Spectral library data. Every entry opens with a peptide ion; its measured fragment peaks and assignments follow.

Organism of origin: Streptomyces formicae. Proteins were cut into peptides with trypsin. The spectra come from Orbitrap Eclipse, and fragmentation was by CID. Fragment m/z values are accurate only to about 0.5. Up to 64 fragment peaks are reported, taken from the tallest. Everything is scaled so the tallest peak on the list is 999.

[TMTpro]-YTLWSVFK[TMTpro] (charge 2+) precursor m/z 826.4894
440.3; 79 [a1]
451.2; 260 [y1]
468.2; 166 [b1]
525.4; 55
541.2; 80 [a2]
569.4; 260 [b2]
598.3; 622 [y2]
598.6; 235
599.0; 148
636.3; 43
654.6; 57 [a3]
664.3; 97 [b3-H2O]
682.5; 568 [b3]
697.3; 79
697.6; 241 [y3]
698.5; 63 [y3 M+1]
710.4; 57
752.9; 82
784.5; 832 [y4]
803.9; 48
804.7; 56
808.4; 81
811.3; 72
817.4; 223 [parent-H2O(2+)]
840.4; 175
868.5; 502 [b4]
869.7; 69
937.5; 155 [b5-H2O]
955.5; 253 [b5]
956.4; 73 [b5 M+1]
970.6; 999 [y5]
971.2; 56
1026.5; 62 [a6]
1027.6; 87
1036.6; 336 [b6-H2O]
1037.5; 73 [b6-H2O M+1]
1053.9; 65
1054.5; 339 [b6]
1054.9; 62
1083.6; 507 [y6]
1084.1; 51
1183.7; 81 [b7-H2O]
1184.6; 165
1184.9; 506 [y7]
1201.7; 323 [b7]
1202.9; 125 [b7 M+1]
1347.7; 73
1422.8; 281
1423.9; 68
1477.8; 63
1480.1; 44
1490.8; 175
1491.8; 632
1492.8; 311
1493.8; 142
1494.2; 159
1494.5; 52
1494.9; 524
1495.9; 425
1496.8; 590
1497.1; 81
1497.6; 238
1498.0; 378
1522.7; 59
Estimated probability: 99%

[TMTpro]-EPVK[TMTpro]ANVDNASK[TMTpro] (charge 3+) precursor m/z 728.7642
434.3; 320 [b1]
435.2; 84 [b1 M+1]
451.4; 114 [y1]
531.3; 99 [b2]
531.8; 77 [b4(2+)]
532.3; 71
538.4; 201 [y2]
539.3; 86 [y2 M+1]
567.3; 79 [b5(2+)]
567.8; 92
609.3; 104 [y3]
610.4; 58
612.8; 130
624.3; 107 [b6(2+)]
624.9; 150
631.3; 68
663.4; 109
673.9; 158 [b7(2+)]
674.7; 232
676.8; 55
694.2; 154
706.5; 119
707.4; 103
710.8; 85
711.3; 202
714.1; 56
717.3; 152
717.8; 91
719.8; 85
720.3; 182
723.4; 65 [y4]
778.4; 61
788.9; 120
789.4; 59
823.9; 69 [b10(2+)]
824.4; 171
825.0; 99
838.5; 146 [y5]
839.4; 94 [y5 M+1]
867.4; 66
868.0; 111
875.9; 215 [y11(2+)]
876.7; 762
978.0; 62
978.5; 159
1004.0; 56
1004.5; 120
1005.0; 70
1005.5; 118
1006.0; 187
1006.5; 121
1007.0; 96
1012.6; 222
1013.1; 730
1013.5; 351
1014.0; 392
1014.5; 999
1015.0; 714
1015.5; 482
1016.0; 301
1016.6; 120
1028.6; 111
1029.5; 67
1051.5; 57 [y7]
Estimated probability: 99%

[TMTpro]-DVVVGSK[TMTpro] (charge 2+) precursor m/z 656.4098
230.1; 98
305.2; 50
321.2; 173
323.2; 33
336.2; 94
420.2; 622 [b1]
451.3; 205 [y1]
491.2; 59 [a2]
519.3; 412 [b2]
520.3; 46
538.3; 196 [y2]
590.4; 66 [a3]
595.4; 999 [y3]
596.4; 42 [y3 M+1]
618.4; 655 [b3]
619.0; 75
621.2; 118
630.2; 63
635.4; 105
635.9; 42
637.3; 93
638.3; 120
644.7; 67
647.3; 308 [parent-H2O(2+)]
647.9; 83
648.2; 63
676.4; 109 [y4-H2O]
694.4; 609 [y4]
695.4; 90 [y4 M+1]
717.5; 705 [b4]
718.4; 80 [b4 M+1]
766.5; 46
774.3; 94 [b5]
774.7; 84
793.5; 446 [y5]
794.7; 56 [y5 M+1]
833.5; 39 [a6]
846.9; 36
861.4; 125 [b6]
862.3; 52 [b6 M+1]
879.4; 41
892.5; 644 [y6]
893.6; 106 [y6 M+1]
894.4; 41
906.5; 38
1007.6; 109
1008.5; 41
1079.6; 53
1080.5; 56
1082.6; 248
1083.5; 69
1133.7; 41
1136.6; 37
1137.6; 62
1139.6; 57
1150.7; 145
1151.7; 555
1152.6; 251
1153.6; 364
1154.7; 639
1155.7; 812
1156.6; 969
1157.6; 799
1158.6; 151
Estimated probability: 99%

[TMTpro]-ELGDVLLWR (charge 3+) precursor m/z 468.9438
175.1; 89 [y1]
209.1; 40
223.1; 44
227.1; 45
294.2; 114 [y4(2+)]
295.0; 41
304.2; 48
309.1; 61
323.2; 32
325.1; 56
343.7; 126 [y5(2+)]
344.1; 86
360.2; 85 [b4(2+)]
361.2; 489 [y2]
362.1; 56 [y2 M+1]
377.2; 45
377.9; 37
381.1; 101
389.2; 72
391.2; 38
392.1; 77
393.1; 94
394.2; 136
395.2; 210
395.6; 166
409.3; 171
409.7; 741 [b5(2+)]
410.2; 245
412.1; 75
412.7; 521
423.2; 52
433.1; 154
434.1; 83
436.5; 54
441.2; 96
443.2; 66
451.1; 579
452.2; 114
457.3; 49
457.8; 58
459.8; 110
460.3; 98
474.3; 676 [y3]
475.2; 125 [y3 M+1]
522.2; 33
522.8; 487 [b7(2+)]
523.3; 198
547.4; 46 [b2]
587.4; 751 [y4]
588.3; 251 [y4 M+1]
615.8; 36 [b8(2+)]
629.4; 36
678.4; 52
686.3; 37
719.4; 528 [b4]
720.2; 60 [b4 M+1]
720.6; 38
753.4; 55
818.4; 548 [b5]
819.3; 182 [b5 M+1]
823.3; 105
824.0; 41
824.4; 999
931.5; 47 [b6]
Estimated probability: 99%

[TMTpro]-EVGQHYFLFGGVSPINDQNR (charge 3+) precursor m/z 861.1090
417.2; 148 [y3]
428.2; 202 [b5(2+)]
428.7; 166
495.8; 74
509.8; 400 [b6(2+)]
510.4; 290
569.7; 64
583.3; 558 [b7(2+)]
583.8; 424
584.4; 65
625.9; 69
626.4; 99
639.8; 596 [b8(2+)]
640.4; 929
646.3; 79 [y5]
699.3; 95
699.9; 201 [y13-H2O(2+)]
701.8; 79
713.3; 272 [b9(2+)]
714.0; 505
718.4; 195 [b4]
741.8; 160 [b10(2+)]
742.3; 274
742.8; 119
760.4; 97
770.3; 253
770.9; 370 [b11(2+)]
771.3; 93
795.9; 103
805.9; 115
806.4; 217
808.9; 91
811.4; 61
814.1; 174
819.8; 411 [b12(2+)]
820.5; 999
826.5; 138
838.5; 76
839.3; 115 [y7-NH3]
840.4; 129
843.5; 102
856.4; 66 [y7]
943.5; 622 [y8]
944.5; 463 [y8 M+1]
945.3; 69
969.0; 103 [b15(2+)]
1018.5; 59 [b6]
1042.5; 111 [y9]
1043.5; 100
1083.5; 88 [b17(2+)]
1099.5; 217 [y10]
1100.5; 147 [y10 M+1]
1156.6; 551 [y11]
1157.6; 427 [y11 M+1]
1158.5; 101
1180.6; 67
1204.6; 72 [b19(2+)]
1303.6; 363 [y12]
1304.6; 346 [y12 M+1]
1305.6; 118
1416.7; 95 [y13]
1417.7; 133
1563.7; 64 [y14]
1564.8; 123
Estimated probability: 99%